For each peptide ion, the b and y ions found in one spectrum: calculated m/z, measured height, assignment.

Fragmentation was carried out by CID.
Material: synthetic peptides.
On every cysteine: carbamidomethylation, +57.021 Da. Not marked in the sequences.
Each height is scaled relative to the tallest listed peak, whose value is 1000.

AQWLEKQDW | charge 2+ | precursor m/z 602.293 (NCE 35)
200.103,238 [b2] / 205.097,210 [y1] /
320.124,244 [y2] / 353.164,5 [y5(2+)] /
386.182,332 [b3] / 448.183,59 [y3] /
499.266,223 [b4] / 500.248,425 [b8(2+)] /
502.745,169 [y7(2+)] / 566.775,53 [y8(2+)] /
576.278,351 [y4] / 628.309,171 [b5] /
705.320,442 [y5] / 756.404,65 [b6] /
818.404,538 [y6] / 884.462,312 [b7] /
999.489,709 [b8] / 1004.484,1000 [y7]

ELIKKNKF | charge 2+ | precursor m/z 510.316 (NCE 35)
166.086,24 [y1] / 243.134,98 [b2] /
294.181,29 [y2] / 306.708,29 [b5(2+)] /
332.711,28 [y5(2+)] / 356.218,21 [b3] /
363.729,36 [b6(2+)] / 389.253,138 [y6(2+)] /
408.224,40 [y3] / 427.777,1000 [b7(2+)] /
445.795,143 [y7(2+)] / 484.313,40 [b4] /
536.319,110 [y4] / 612.408,61 [b5] /
664.414,145 [y5] / 726.451,22 [b6] /
777.498,94 [y6] / 854.546,39 [b7] /
890.582,1 [y7]

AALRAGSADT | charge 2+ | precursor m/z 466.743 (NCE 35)
143.081,38 [b2] / 235.092,145 [y2] /
256.166,29 [b3] / 306.130,17 [y3] /
314.182,6 [b7(2+)] / 349.701,16 [b8(2+)] /
393.162,74 [y4] / 395.706,119 [y8(2+)] /
407.214,1000 [b9(2+)] / 412.267,212 [b4] /
431.225,27 [y9(2+)] / 450.183,50 [y5] /
483.304,88 [b5] / 521.220,127 [y6] /
540.325,165 [b6] / 627.357,160 [b7] /
677.321,110 [y7] / 698.394,407 [b8] /
790.405,195 [y8] / 813.421,461 [b9] /
861.442,3 [y9]

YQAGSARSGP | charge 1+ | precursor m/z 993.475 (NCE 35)
292.129,22 [b2] / 363.166,77 [b3] /
416.225,43 [y4] / 487.262,99 [y5] /
507.220,53 [b5] / 578.257,79 [b6] /
631.316,124 [y7] / 702.353,342 [y8] /
734.358,1000 [b7] / 821.390,359 [b8] /
830.411,20 [y9] / 878.411,552 [b9]

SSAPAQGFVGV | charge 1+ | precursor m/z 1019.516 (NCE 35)
343.161,2 [b4] / 414.198,16 [b5] /
421.245,2 [y4] / 478.266,5 [y5] /
542.257,49 [b6] / 599.278,26 [b7] /
606.325,100 [y6] / 677.362,24 [y7] /
746.347,163 [b8] / 774.414,1000 [y8] /
845.415,751 [b9] / 845.452,751 [y9] /
902.437,109 [b10] / 932.484,5 [y10]

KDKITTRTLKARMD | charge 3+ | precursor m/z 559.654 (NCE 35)
211.097,4 [y3(2+)] / 243.158,8 [b4(2+)] /
244.129,42 [b2] / 265.085,4 [y2] /
310.663,6 [y5(2+)] / 344.205,7 [b6(2+)] /
367.205,14 [y6(2+)] / 372.224,32 [b3] /
421.186,17 [y3] / 422.256,27 [b7(2+)] /
472.780,64 [b8(2+)] / 485.308,37 [b4] /
492.223,65 [y4] / 495.779,72 [y8(2+)] /
529.322,78 [b9(2+)] / 546.303,98 [y9(2+)] /
586.356,18 [b5] / 593.369,9 [b10(2+)] /
596.827,280 [y10(2+)] / 620.318,53 [y5] /
653.369,341 [y11(2+)] / 687.404,35 [b6] /
706.938,33 [b12(2+)] / 717.417,819 [y12(2+)] /
733.403,24 [y6] / 772.459,65 [b13(2+)] /
774.930,1000 [y13(2+)] / 834.450,25 [y7] /
843.505,8 [b7] / 944.552,2 [b8] /
990.551,26 [y8] / 1057.636,2 [b9] /
1091.599,1 [y9] / 1256.769,1 [b11] /
1305.731,1 [y11]